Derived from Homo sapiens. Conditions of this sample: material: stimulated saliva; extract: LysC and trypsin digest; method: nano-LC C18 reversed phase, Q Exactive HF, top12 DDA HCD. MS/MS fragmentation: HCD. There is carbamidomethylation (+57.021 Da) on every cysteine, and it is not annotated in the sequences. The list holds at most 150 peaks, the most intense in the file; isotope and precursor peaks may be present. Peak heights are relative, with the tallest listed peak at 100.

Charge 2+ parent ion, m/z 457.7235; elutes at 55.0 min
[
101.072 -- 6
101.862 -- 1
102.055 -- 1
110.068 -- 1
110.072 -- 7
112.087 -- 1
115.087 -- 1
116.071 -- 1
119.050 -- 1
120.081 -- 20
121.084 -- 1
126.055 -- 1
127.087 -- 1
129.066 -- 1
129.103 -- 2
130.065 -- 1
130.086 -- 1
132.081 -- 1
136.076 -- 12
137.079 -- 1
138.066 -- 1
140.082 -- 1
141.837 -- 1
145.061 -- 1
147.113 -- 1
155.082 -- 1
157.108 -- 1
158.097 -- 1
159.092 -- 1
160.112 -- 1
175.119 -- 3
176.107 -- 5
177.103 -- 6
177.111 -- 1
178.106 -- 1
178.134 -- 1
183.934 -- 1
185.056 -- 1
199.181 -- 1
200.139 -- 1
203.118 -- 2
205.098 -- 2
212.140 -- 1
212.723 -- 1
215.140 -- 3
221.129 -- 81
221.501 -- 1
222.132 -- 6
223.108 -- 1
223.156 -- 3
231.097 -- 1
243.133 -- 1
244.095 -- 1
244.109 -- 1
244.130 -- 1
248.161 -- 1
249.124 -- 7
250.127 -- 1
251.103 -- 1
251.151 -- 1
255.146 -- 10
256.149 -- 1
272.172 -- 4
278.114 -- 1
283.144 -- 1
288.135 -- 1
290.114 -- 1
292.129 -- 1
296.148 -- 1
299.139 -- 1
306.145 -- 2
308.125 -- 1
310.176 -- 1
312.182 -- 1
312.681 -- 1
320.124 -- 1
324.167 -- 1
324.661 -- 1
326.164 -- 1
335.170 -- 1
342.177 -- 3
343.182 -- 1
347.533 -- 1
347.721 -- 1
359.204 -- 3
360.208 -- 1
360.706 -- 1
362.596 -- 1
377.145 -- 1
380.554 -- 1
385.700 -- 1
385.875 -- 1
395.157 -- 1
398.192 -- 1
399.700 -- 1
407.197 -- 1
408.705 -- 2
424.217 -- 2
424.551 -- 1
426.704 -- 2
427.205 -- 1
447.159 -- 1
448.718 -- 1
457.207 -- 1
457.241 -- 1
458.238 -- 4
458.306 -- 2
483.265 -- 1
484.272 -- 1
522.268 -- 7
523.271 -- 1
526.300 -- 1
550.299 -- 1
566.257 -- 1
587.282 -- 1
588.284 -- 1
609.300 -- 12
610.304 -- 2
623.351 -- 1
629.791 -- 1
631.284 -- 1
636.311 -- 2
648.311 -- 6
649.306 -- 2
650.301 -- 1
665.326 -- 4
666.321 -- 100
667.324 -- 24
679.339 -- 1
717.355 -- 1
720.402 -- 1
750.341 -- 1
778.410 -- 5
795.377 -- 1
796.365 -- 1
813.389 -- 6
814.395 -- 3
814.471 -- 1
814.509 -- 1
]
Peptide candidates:
1. TFGSYSPR (99%)
PTMs: none
Intensity explained: 79%
Bonds covered: 7 of 7
Protein match: Keratin, type II cuticular Hb4 (KRT84, Q9NSB2)
Species: Homo sapiens
Measured neutral mass: 913.432 Da
Stretches of unproven order: none
Peak identities: 112.087 -> imm R-NH3, 120.081 -> imm F, 121.084 -> imm F M+1, 136.076 -> imm Y, 137.079 -> imm Y M+1, 145.061 -> internal GS, 157.108 -> y1-H2O, 175.119 -> y1, 177.103 -> internal FG-CO, 178.106 -> internal FG-CO M+1, 205.098 -> internal FG, 221.129 -> a2, 222.132 -> a2 M+1, 223.108 -> internal SY-CO, 249.124 -> b2, 250.127 -> b2 M+1, 251.103 -> internal SY, 255.146 -> y2-NH3, 256.149 -> y2-NH3 M+1, 272.172 -> y2, 288.135 -> b3-H2O, 290.114 -> internal GSY-H2O, 292.129 -> internal FGS, 296.148 -> y5-H2O 2+, 306.145 -> b3, 308.125 -> internal GSY, 324.661 -> y6-H2O 2+, 342.177 -> y3-NH3, 343.182 -> y3-NH3 M+1, 359.204 -> y3, 360.208 -> y3 M+1, 395.157 -> internal GSYS, 398.192 -> y7-H2O 2+, 407.197 -> y7 2+, 448.718 -> prec-H2O 2+, 522.268 -> y4, 523.271 -> y4 M+1, 609.300 -> y5, 610.304 -> y5 M+1, 648.311 -> y6-H2O, 666.321 -> y6, 667.324 -> y6 M+1, 795.377 -> y7-H2O, 796.365 -> y7-NH3, 813.389 -> y7, 814.395 -> y7 M+1